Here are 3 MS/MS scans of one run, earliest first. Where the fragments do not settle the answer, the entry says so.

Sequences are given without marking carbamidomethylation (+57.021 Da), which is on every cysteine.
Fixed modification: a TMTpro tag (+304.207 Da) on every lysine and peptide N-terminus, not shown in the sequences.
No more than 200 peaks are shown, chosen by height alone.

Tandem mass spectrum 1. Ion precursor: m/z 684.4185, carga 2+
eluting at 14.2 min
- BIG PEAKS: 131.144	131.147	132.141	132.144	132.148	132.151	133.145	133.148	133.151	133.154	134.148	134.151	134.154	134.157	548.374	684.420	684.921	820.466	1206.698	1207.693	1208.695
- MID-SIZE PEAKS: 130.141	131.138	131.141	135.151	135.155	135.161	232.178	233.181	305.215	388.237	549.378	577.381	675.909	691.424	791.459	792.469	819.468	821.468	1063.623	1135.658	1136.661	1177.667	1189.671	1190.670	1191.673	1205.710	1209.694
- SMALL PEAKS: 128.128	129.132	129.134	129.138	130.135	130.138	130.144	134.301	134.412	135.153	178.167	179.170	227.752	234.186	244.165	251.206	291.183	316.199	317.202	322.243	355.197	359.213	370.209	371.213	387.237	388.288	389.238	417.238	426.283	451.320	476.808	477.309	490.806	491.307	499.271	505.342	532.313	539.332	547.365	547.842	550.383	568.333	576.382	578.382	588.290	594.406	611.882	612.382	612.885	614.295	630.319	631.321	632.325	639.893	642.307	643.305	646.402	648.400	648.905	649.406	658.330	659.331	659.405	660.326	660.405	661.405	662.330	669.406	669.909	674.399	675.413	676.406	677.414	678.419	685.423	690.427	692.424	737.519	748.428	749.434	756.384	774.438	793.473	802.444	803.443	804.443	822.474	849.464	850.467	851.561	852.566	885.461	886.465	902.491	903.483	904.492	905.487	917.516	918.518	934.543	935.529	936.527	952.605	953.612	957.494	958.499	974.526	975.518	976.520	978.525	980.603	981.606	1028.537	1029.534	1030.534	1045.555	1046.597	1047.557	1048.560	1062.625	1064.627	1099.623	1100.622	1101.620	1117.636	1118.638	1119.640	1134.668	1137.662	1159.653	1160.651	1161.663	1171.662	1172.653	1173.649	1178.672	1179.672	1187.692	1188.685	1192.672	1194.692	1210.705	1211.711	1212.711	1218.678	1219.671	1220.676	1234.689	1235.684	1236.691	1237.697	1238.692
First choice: none found

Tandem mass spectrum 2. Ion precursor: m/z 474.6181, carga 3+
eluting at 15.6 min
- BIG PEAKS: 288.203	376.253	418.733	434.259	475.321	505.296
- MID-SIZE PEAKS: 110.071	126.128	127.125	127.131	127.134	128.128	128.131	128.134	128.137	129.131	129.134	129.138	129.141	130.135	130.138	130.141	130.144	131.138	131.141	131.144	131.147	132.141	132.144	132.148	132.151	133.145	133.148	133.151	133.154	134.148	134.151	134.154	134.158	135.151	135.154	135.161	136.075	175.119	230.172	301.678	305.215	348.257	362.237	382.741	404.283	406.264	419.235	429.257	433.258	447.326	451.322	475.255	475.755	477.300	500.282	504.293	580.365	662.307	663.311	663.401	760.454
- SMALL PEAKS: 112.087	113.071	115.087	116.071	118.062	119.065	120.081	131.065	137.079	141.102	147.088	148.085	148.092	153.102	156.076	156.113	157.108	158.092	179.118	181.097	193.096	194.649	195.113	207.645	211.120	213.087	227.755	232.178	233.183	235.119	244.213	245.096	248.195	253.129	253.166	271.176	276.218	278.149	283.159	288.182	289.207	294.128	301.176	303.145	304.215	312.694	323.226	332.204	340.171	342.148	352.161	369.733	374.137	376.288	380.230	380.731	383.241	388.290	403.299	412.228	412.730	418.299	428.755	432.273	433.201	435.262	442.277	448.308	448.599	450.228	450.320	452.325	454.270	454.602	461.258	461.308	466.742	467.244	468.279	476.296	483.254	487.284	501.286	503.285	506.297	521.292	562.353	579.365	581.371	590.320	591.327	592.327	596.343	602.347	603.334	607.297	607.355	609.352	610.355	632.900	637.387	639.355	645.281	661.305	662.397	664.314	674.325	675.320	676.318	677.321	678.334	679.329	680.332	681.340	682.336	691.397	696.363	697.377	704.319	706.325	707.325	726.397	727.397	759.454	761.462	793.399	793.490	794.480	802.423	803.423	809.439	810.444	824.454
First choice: unknown

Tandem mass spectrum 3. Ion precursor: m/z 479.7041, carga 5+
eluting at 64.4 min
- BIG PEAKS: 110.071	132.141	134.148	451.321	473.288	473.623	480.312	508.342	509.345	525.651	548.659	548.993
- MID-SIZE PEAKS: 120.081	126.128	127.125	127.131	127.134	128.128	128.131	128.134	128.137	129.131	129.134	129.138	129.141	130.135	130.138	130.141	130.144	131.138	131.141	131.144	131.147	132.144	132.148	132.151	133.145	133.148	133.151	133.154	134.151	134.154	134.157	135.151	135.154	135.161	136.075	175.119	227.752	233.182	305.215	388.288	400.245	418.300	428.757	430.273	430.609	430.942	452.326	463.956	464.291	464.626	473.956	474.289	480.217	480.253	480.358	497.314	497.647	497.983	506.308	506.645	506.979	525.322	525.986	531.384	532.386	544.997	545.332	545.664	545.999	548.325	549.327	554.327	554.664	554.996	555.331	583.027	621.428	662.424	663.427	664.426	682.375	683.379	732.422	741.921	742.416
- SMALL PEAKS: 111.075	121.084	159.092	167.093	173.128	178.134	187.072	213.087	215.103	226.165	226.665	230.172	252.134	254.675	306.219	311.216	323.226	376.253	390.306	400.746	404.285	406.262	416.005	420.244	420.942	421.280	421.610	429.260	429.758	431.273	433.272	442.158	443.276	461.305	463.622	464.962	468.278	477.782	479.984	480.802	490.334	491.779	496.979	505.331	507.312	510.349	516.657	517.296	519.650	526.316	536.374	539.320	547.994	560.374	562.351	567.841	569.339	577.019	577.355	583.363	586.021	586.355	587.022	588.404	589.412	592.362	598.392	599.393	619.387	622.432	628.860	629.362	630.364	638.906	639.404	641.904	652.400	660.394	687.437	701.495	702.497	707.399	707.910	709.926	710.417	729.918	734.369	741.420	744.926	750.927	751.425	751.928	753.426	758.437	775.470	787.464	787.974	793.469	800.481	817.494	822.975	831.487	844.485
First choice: LLMHGKEVGSIIGK
Estimated probability: 0.90
Not ruled out: none close
Ion assignments: y(1) 451.321; y(1)^2+ 226.165; y(2) 508.342; y(2)^2+ 254.675; y(3) 621.428; y(3)^2+ 311.216; b(1) 418.300; b(2) 531.384; b(3) 662.424; b(4)^2+ 400.245; b(5)^2+ 428.757; b(6)^3+ 430.273; b(7)^3+ 473.288; b(8)^3+ 506.308; b(9)^2+ 787.464; b(9)^3+ 525.322; b(10)^3+ 554.327; y(2)-H2O 490.334; y(8)-NH3^2+ 545.332; a(1) 390.306; immonium H 110.071; tag ion 305.215; reporter ion 126.128; reporter ion 127.125; reporter ion 127.131; reporter ion 127.134; reporter ion 128.128; reporter ion 128.131; reporter ion 128.134; reporter ion 128.137; reporter ion 129.131; reporter ion 129.134; reporter ion 129.138; reporter ion 129.141; reporter ion 130.135; reporter ion 130.138; reporter ion 130.141; reporter ion 130.144; reporter ion 131.138; reporter ion 131.141; reporter ion 131.144; reporter ion 131.147; reporter ion 132.141; reporter ion 132.144; reporter ion 132.148; reporter ion 132.151; reporter ion 133.145; reporter ion 133.148; reporter ion 133.151; reporter ion 133.154; reporter ion 134.148; reporter ion 134.151; reporter ion 134.154; reporter ion 134.157; reporter ion 135.151; reporter ion 135.154; reporter ion 135.161; immonium H M+1 111.075; tag ion M+1 306.219; b(4)^2+ M+1 400.746; b(5)^2+ M+1 429.260; b(5)^2+ M+2 429.758; y(1) M+1 452.326; b(7)^3+ M+1 473.623; b(7)^3+ M+2 473.956; b(7)^3+ M+3 474.289; b(8)^3+ M+1 506.645; b(8)^3+ M+2 506.979; b(8)^3+ M+3 507.312; y(2) M+1 509.345; y(2) M+2 510.349; b(2) M+1 532.386; y(3) M+1 622.432; b(3) M+1 663.427; b(3) M+2 664.426

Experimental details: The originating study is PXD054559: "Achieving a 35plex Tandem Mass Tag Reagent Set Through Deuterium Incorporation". The sample comes from Homo sapiens. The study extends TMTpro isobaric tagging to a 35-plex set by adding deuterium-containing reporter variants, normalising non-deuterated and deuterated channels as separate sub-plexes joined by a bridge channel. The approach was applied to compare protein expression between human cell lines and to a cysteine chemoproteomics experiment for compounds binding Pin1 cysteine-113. The sample: material: cells. Digestion enzyme: trypsin. Fragmentation method: HCD.